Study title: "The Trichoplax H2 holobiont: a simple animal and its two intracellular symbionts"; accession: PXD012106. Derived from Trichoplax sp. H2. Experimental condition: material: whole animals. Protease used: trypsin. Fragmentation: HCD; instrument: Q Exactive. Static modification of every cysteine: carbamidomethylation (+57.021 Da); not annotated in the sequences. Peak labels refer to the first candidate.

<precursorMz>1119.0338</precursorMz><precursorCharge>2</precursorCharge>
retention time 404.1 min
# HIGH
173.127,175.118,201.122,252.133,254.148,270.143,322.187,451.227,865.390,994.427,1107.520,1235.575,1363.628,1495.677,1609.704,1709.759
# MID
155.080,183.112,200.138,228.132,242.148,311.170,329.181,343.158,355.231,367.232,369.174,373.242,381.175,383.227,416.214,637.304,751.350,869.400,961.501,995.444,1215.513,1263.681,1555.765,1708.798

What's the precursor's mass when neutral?
Neutral mass: 2236.053 Da; formula: (m/z − 1.00728) × 2.

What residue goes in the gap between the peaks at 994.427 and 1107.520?
Gap: 113.093 | Match: leucine or isoleucine (L/I) | Residue mass: 113.084

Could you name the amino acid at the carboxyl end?
That is arginine (R).

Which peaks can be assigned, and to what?
y1 = 175.118, y2 = 322.187, y3 = 451.227, y4 = 637.304, y5 = 751.350, y6 = 865.390, y7 = 994.427, y8 = 1107.520, y9 = 1235.575, y10 = 1363.628, y12 = 1609.704, b2 = 201.122, b2-H2O = 183.112, b3-H2O = 270.143, b4-H2O = 383.227, a2 = 173.127, int(QV-CO) = 200.138, int(QV) = 228.132, int(IQ) = 242.148, int(SIQ-H2O) = 311.170, int(SIQ) = 329.181, int(QVD) = 343.158, int(SSIQ) = 416.214

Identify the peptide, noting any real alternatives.
- LSSIQVDMQQLENNWEFR (prob. 0.99)